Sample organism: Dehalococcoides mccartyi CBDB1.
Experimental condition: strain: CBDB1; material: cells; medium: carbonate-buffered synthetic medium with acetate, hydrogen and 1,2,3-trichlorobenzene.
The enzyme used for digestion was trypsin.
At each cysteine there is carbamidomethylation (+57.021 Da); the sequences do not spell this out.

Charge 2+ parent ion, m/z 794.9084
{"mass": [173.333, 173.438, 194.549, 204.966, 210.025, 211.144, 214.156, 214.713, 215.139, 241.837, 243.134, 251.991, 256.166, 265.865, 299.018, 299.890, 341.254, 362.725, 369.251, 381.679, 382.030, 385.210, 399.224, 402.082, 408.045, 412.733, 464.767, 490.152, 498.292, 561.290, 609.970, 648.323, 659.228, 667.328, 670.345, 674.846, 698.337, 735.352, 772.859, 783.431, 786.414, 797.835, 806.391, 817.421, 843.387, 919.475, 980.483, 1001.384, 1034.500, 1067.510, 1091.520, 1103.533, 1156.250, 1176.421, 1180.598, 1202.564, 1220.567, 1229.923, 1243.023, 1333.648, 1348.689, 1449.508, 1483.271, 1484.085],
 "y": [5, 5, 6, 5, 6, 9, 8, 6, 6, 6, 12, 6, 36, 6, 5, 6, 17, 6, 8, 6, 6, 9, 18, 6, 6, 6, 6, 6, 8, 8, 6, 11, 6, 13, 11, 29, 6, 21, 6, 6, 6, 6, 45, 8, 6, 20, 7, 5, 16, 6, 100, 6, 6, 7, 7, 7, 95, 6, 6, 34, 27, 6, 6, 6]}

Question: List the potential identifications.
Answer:
1. VGVIEGDIASSVDAEK, 0.99

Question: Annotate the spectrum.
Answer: 215.14 -> internal IE-CO | 243.13 -> internal IE | 256.17 -> b3 | 341.25 -> a4 | 369.25 -> b4 | 399.22 -> internal GVIE | 498.29 -> b5 | 561.29 -> y5 | 648.32 -> y6 | 667.33 -> y13^2 | 670.35 -> b7 | 735.35 -> y7 | 783.43 -> b8 | 806.39 -> y8 | 919.48 -> y9 | 1034.50 -> y10 | 1091.52 -> y11 | 1202.56 -> y12-H2O | 1220.57 -> y12 | 1333.65 -> y13